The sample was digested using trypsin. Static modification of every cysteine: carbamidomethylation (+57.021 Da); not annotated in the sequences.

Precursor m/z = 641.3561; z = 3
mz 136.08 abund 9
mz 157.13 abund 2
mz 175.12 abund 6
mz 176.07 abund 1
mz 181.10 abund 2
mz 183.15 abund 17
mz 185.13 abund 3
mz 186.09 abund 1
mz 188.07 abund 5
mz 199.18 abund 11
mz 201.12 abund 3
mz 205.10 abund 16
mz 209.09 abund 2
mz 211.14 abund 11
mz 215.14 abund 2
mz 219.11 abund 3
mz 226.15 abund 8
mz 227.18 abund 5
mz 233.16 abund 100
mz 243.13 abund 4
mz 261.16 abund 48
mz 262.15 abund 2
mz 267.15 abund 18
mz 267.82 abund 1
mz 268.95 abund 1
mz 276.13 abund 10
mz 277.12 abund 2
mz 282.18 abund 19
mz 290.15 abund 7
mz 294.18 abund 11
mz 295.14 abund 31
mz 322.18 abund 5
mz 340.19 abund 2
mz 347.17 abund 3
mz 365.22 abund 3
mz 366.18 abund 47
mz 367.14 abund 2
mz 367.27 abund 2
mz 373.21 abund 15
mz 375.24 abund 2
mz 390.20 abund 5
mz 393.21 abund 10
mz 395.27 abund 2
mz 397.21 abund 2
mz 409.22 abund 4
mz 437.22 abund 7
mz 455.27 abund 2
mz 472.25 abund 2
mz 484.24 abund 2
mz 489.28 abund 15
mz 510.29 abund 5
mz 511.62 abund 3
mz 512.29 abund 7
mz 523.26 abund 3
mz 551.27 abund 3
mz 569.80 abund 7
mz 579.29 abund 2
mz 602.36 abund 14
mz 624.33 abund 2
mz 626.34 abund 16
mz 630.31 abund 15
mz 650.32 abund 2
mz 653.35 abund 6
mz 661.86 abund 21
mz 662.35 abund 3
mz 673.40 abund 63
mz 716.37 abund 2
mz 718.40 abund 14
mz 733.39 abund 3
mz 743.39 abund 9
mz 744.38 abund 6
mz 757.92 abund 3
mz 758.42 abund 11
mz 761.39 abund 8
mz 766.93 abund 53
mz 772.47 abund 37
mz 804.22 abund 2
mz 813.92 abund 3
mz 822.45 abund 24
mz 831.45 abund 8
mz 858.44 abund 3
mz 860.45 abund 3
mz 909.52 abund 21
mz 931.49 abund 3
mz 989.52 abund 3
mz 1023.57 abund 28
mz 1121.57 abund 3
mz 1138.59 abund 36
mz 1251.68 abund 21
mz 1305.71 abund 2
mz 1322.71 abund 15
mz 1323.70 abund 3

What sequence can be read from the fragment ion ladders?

Taking the precursor at m/z 641.3561 with its charge of 3+, we get a neutral mass of 1921.046 Da.

y series, read from the C-terminus, beginning at water plus a proton (19.018):
y1 175.12: +156.10 = R
y2 262.15: +87.03 = S
y3 375.24: +113.09 = L/I
y4 489.28: +114.04 = N
y5 602.36: +113.08 = L/I
y6 673.40: +71.04 = A
y7 772.47: +99.07 = V
y8 909.52: +137.05 = H
y9 1023.57: +114.05 = N
y10 1138.59: +115.02 = D
y11 1251.68: +113.09 = L/I
y12 1322.71: +71.03 = A
Whole peptide (MH+) minus the last y ion: 599.34 = a gap of unknown composition

b series, read from the N-terminus, starting from a proton (1.007):
b2 261.16: +260.15 = a gap, perhaps F + L/I
b3 390.20: +129.04 = E

Across the two ladders, b 390.20 to the complement of y 1322.71: 210.15 = a gap, perhaps L/I + P

From these steps alone: [260.15 Da]E[210.15 Da]ALDNHVALNLSR. Leu and Ile weigh the same, so both are written L.

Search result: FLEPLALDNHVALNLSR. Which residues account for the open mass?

260.15 Da is FL, whose residues add up to 260.152.
210.15 Da is PL, whose residues add up to 210.137.
Total: 1921.042 Da calculated, 1921.046 Da from the precursor.

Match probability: 0.99
Interpreted peaks:
| m/z | ion |
|---|---|
| 157.13 | int LA-CO |
| 175.12 | y1 |
| 183.15 | int PL-CO |
| 185.13 | int LA |
| 201.12 | int LS |
| 211.14 | int PL |
| 215.14 | int LE-CO |
| 233.16 | a2 |
| 243.13 | int LE |
| 261.16 | b2 |
| 262.15 | y2 |
| 282.18 | int PLA |
| 322.18 | int LEP-H2O |
| 340.19 | int LEP |
| 367.14 | int DNH |
| 375.24 | y3 |
| 390.20 | b3 |
| 395.27 | int PLAL |
| 455.27 | y8^2 |
| 472.25 | y4-NH3 |
| 489.28 | y4 |
| 510.29 | int PLALD |
| 511.62 | y14^3 |
| 512.29 | y9^2 |
| 569.80 | y10^2 |
| 602.36 | y5 |
| 624.33 | int PLALDN |
| 626.34 | y11^2 |
| 653.35 | y12-NH3^2 |
| 661.86 | y12^2 |
| 673.40 | y6 |
| 718.40 | y13^2 |
| 757.92 | y14-H2O^2 |
| 758.42 | y14-NH3^2 |
| 766.93 | y14^2 |
| 772.47 | y7 |
| 822.45 | b15-NH3^2 |
| 831.45 | y15^2 |
| 909.52 | y8 |
| 1023.57 | y9 |
| 1121.57 | y10-NH3 |
| 1138.59 | y10 |
| 1251.68 | y11 |
| 1305.71 | y12-NH3 |
| 1322.71 | y12 |